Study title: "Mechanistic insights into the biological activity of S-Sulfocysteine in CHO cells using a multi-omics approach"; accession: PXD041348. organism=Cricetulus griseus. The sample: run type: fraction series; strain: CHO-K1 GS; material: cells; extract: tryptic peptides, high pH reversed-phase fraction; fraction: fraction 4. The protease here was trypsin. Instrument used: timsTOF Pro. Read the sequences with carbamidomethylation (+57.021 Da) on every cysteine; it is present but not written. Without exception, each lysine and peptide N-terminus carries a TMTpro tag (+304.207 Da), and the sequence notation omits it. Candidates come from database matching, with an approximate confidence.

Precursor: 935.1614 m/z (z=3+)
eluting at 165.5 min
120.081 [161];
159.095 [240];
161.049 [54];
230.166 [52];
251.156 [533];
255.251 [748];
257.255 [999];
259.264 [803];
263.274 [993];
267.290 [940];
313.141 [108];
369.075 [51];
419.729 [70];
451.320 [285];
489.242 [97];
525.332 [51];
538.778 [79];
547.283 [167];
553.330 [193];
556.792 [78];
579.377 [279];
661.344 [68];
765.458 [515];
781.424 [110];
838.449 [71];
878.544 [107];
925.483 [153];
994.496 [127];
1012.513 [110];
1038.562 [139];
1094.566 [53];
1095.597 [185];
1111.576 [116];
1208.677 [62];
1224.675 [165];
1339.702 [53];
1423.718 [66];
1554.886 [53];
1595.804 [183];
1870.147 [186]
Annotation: y1 +K at 451.320, y2 +Q at 579.377, y3 +W at 765.458, y4 +L at 878.544, y5 +C at 1038.562, y6 +G at 1095.597, y7 +L at 1208.677, b2 +TF at 553.330, b4 +PM at 781.424, b5 +G at 838.449, b6 +S at 925.483, b7 +S at 1012.513, b8 +V at 1111.576, b9 +L at 1224.675, b10 +D at 1339.702, b12 +QQ at 1595.804, b7-H2O at 994.496, a2 at 525.332, F immonium at 120.081
Top candidate: TFPMGSSVLDQQLGCLWQK
ID confidence: 0.99
Formula: C113[13C]14H201N27[15N]4O35S2; Calculated monoisotopic mass: 2802.4694 Da; Precursor error: -2.5 ppm; Cleavages seen: 15 of 18; Neutral mass: 2802.462 Da; Specificity: one end was not made by the enzyme; Order not fixed by the main ion series: T1-F2, P3-M4